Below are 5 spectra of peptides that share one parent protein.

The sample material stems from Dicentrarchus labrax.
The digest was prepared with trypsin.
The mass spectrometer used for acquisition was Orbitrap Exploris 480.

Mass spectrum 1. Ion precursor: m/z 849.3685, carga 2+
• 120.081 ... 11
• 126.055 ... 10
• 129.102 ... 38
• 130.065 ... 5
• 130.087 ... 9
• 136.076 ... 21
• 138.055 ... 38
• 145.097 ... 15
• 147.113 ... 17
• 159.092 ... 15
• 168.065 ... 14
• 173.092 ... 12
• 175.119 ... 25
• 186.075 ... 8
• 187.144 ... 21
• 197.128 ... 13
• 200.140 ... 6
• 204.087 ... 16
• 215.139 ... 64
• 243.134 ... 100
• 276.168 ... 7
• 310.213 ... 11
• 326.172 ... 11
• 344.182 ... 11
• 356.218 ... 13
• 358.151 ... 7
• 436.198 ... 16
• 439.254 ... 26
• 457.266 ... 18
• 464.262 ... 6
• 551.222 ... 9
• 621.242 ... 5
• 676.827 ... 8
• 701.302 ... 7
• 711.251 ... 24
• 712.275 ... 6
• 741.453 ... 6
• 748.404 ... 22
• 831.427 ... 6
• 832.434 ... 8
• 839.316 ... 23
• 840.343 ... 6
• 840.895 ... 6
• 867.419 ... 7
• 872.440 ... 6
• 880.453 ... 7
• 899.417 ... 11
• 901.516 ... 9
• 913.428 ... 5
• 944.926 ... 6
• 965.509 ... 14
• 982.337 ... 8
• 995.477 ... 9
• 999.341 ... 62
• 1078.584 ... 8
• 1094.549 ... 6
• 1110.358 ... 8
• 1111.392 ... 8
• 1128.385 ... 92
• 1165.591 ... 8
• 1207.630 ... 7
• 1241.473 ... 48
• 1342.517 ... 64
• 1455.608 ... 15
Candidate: LEITLEC(cam)QC(cam)DC(cam)TR
Reliability: confident, 99%
Could also be: none found
Assigned peaks: y1 at 175.119; a2 at 215.139; b2 at 243.134; y2 at 276.168; EIT-H2O internal at 326.172; EIT internal at 344.182; b3 at 356.218; y3 at 436.198; b4-H2O at 439.254; b4 at 457.266; y4 at 551.222; y9++ at 621.242; y5 at 711.251; y6 at 839.316; y7 at 999.341; y8-H2O at 1110.358; y8 at 1128.385; y9 at 1241.473; y10 at 1342.517; y11 at 1455.608

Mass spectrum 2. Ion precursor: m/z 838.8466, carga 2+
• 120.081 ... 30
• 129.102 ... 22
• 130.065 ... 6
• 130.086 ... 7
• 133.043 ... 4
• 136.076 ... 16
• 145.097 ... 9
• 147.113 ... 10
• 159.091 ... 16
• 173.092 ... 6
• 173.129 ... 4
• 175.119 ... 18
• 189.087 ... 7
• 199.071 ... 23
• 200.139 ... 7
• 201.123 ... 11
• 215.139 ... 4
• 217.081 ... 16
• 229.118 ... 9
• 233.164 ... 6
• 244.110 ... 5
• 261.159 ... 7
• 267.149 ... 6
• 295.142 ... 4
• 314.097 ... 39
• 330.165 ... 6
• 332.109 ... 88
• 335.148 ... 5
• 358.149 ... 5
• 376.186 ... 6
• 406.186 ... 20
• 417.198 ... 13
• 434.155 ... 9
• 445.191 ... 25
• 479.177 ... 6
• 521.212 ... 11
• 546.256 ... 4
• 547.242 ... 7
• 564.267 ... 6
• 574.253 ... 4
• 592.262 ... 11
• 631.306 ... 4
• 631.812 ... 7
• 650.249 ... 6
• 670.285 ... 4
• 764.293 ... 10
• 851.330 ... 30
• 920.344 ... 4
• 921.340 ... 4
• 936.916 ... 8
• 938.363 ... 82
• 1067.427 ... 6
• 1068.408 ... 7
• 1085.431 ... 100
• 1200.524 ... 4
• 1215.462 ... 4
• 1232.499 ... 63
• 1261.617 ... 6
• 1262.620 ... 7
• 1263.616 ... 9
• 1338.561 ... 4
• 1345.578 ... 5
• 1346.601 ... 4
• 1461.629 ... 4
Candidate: DTDLFFSSNEDAC(cam)R
Reliability: confident, 99%
Could also be: none found
Assigned peaks: immonium F at 120.081; immonium C(cam) at 133.043; y1 at 175.119; a2 at 189.087; b2-H2O at 199.071; DL-CO internal at 201.123; b2 at 217.081; DL internal at 229.118; LF-CO internal at 233.164; LF internal at 261.159; FF-CO internal at 267.149; FF internal at 295.142; b3-H2O at 314.097; TDL internal at 330.165; b3 at 332.109; y2 at 335.148; DLF internal at 376.186; y3 at 406.186; a4 at 417.198; b4 at 445.191; y4 at 521.212; a5 at 564.267; b5-H2O at 574.253; b5 at 592.262; y5 at 650.249; y6 at 764.293; y7 at 851.330; y8-H2O at 920.344; y8-NH3 at 921.340; y8 at 938.363; y9-H2O at 1067.427; y9-NH3 at 1068.408; y9 at 1085.431; y10-NH3 at 1215.462; y10 at 1232.499; y11 at 1345.578

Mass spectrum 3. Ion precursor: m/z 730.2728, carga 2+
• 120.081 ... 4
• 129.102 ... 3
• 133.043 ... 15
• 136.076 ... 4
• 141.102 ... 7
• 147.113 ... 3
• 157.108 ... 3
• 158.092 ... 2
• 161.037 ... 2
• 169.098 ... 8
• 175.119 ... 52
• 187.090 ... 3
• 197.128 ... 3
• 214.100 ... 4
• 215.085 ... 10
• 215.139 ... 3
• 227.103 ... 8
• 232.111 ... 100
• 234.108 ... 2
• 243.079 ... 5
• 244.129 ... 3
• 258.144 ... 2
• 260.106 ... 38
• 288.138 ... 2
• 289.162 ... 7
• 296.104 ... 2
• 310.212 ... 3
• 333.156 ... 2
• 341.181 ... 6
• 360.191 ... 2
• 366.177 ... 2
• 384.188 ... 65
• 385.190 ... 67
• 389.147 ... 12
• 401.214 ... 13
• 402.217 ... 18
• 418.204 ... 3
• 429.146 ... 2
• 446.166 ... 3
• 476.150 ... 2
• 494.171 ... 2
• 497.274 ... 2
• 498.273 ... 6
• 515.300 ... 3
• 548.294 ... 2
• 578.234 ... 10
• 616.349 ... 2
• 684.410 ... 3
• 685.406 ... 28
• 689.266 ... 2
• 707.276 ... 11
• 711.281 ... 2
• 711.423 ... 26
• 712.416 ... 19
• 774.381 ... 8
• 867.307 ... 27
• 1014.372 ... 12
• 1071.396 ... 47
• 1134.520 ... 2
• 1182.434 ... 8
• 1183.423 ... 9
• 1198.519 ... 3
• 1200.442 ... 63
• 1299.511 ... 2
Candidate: C(cam)VEGFC(cam)EC(cam)ENR
Reliability: confident, 99%
Could also be: none found
Assigned peaks: immonium F at 120.081; a1 at 133.043; y1-H2O at 157.108; y1-NH3 at 158.092; y1 at 175.119; a2 at 232.111; b2 at 260.106; y2 at 289.162; b3 at 389.147; y3 at 418.204; b4 at 446.166; EGFC(cam) internal at 494.171; y4 at 578.234; y5-H2O at 689.266; y5 at 707.276; y6 at 867.307; y7 at 1014.372; y8 at 1071.396; y9-H2O at 1182.434; y9-NH3 at 1183.423; y9 at 1200.442; y10 at 1299.511

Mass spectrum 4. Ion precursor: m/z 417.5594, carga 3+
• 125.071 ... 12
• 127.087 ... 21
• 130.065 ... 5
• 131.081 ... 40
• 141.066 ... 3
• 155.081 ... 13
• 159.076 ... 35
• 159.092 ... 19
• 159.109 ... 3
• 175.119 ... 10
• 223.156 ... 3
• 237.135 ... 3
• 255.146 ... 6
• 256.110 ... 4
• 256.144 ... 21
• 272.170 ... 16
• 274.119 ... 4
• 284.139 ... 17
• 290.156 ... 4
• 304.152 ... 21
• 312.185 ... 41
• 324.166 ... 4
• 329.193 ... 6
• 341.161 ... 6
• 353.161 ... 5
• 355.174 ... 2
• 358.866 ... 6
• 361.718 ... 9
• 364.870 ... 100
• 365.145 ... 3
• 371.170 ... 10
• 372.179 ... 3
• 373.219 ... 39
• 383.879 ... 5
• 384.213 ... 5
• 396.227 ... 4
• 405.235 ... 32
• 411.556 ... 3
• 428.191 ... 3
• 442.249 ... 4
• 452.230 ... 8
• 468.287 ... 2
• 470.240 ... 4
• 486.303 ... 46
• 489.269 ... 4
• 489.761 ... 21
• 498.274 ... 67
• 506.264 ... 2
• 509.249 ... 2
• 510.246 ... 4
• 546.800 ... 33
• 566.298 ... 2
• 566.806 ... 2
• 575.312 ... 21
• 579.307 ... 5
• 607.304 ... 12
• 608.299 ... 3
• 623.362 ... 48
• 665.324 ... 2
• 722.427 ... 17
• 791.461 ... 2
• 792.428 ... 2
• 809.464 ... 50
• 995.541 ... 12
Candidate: TGPWSVHITPR
Reliability: confident, 99%
Could also be: none found
Assigned peaks: GP-CO internal at 127.087; a2 at 131.081; b2-H2O at 141.066; GP internal at 155.081; b2 at 159.076; immonium W at 159.092; y1 at 175.119; VH internal at 237.135; y2-NH3 at 255.146; WS-H2O internal at 256.110; PW-CO internal at 256.144; y2 at 272.170; WS internal at 274.119; PW internal at 284.139; y5++ at 312.185; SVH internal at 324.166; GPW internal at 341.161; PWS-H2O internal at 353.161; y6++ at 361.718; y9+++ at 364.870; PWS internal at 371.170; y3 at 373.219; y10+++ at 383.879; y10+++ 13C at 384.213; y7-H2O++ at 396.227; y7++ at 405.235; prec-H2O+++ at 411.556; GPWS internal at 428.191; PWSV internal at 470.240; y4 at 486.303; y8-H2O++ at 489.269; y8-NH3++ at 489.761; y8++ at 498.274; WSVH internal at 510.246; y9++ at 546.800; y10++ at 575.312; y5 at 623.362; y6 at 722.427; y7 at 809.464; y8 at 995.541

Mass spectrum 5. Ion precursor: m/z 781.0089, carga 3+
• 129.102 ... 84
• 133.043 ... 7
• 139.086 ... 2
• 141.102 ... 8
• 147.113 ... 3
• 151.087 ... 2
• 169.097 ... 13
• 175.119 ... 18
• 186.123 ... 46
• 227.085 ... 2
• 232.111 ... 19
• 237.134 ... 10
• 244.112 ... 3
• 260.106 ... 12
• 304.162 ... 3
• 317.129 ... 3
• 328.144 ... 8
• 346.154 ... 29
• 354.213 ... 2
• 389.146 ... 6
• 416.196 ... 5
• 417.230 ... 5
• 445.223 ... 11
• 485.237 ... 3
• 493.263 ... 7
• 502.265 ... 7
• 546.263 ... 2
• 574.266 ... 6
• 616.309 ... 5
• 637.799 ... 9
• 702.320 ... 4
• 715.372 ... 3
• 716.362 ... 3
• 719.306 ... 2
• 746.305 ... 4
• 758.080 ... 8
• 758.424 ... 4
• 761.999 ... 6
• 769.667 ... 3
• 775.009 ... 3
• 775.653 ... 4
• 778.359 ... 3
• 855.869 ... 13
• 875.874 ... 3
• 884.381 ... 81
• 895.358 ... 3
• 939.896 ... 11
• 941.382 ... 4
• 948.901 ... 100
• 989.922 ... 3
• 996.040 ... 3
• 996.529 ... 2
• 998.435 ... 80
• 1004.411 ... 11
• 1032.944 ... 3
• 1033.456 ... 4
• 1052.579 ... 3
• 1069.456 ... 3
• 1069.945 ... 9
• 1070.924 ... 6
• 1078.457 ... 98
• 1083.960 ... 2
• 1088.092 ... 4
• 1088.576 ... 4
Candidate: GKC(cam)VEGFC(cam)EC(cam)ENRVNPTER
Reliability: confident, 99%
Could also be: none found
Assigned peaks: immonium C(cam) at 133.043; b2-NH3 at 169.097; y1 at 175.119; b2 at 186.123; C(cam)V-CO internal at 232.111; C(cam)V internal at 260.106; y2 at 304.162; b3-H2O at 328.144; b3 at 346.154; C(cam)VE internal at 389.146; a4 at 417.230; b4 at 445.223; y4-NH3 at 485.237; y8++ at 493.263; y4 at 502.265; b5 at 574.266; y5 at 616.309; y10++ at 637.799; y11++ at 702.320; y6 at 715.372; y17+++ at 719.306; y18+++ at 761.999; prec-H2O+++ at 775.009; b7 at 778.359; y13++ at 855.869; y14-NH3++ at 875.874; y14++ at 884.381; y15-H2O++ at 939.896; y15++ at 948.901; y16-NH3++ at 989.922; y16++ at 998.435; y17-H2O++ at 1069.456; y17-NH3++ at 1069.945; y17++ at 1078.457; b18++ at 1083.960

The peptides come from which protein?
Integrin beta subunit tail domain-containing protein (LOC127367762, A0A8C4GLZ1).

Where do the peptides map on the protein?
TGPWSVHITPR (177-187), LEITLECQCDCTR (195-207), DTDLFFSSNEDACR (241-254), GKCVEGFCECENRVNPTER (266-284), CVEGFCECENR (268-278).

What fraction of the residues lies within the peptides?
12%, that is 57 of 457 residues.